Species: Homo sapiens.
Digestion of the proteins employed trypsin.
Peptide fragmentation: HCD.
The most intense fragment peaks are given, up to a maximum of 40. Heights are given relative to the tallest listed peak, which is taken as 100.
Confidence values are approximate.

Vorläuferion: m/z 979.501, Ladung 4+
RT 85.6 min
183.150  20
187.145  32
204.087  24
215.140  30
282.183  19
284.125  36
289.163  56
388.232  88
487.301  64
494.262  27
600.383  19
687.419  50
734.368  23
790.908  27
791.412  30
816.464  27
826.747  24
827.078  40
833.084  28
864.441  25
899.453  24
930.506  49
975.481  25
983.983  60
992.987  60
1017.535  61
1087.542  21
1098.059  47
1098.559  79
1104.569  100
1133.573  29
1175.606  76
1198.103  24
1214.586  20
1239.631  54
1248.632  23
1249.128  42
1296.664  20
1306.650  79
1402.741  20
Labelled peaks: TI-CO internal at 187.15, TI internal at 215.14, PIA internal at 282.18, y2 at 289.16, y3 at 388.23, y4 at 487.30, y5 at 600.38, y6 at 687.42, b13²⁺ at 734.37, b14²⁺ at 790.91, b14²⁺+i at 791.41, y7 at 816.46, y8 at 930.51, b18-H2O²⁺ at 983.98, b18²⁺ at 992.99, y9 at 1017.54, y10-NH3 at 1087.54, b20²⁺ at 1098.06, b20²⁺+i at 1098.56, y10 at 1104.57, b21²⁺ at 1133.57, y11 at 1175.61, b22²⁺ at 1198.10, b10 at 1214.59, b23²⁺ at 1248.63, b23²⁺+i at 1249.13, b24-NH3²⁺ at 1296.66, y12 at 1306.65
Interpretation: VETSEHFRIDGPVISESTPIAETIMASSNESLVVNR
Match confidence: 99%
Competing matches: none
Modified residues: none
Formula: C167H272N46O60S
Calculated mass: 3913.9368 Da
Matched intensity: 78%
Cleavages seen: 19 of 35
Protein: Lamina-associated polypeptide 2, isoforms beta/gamma (TMPO, P42167)
Observed mass: 3913.975 Da
Order not fixed by the main ion series: V1-D10, G11-V13, S15-T18, P19-I20, N35-R36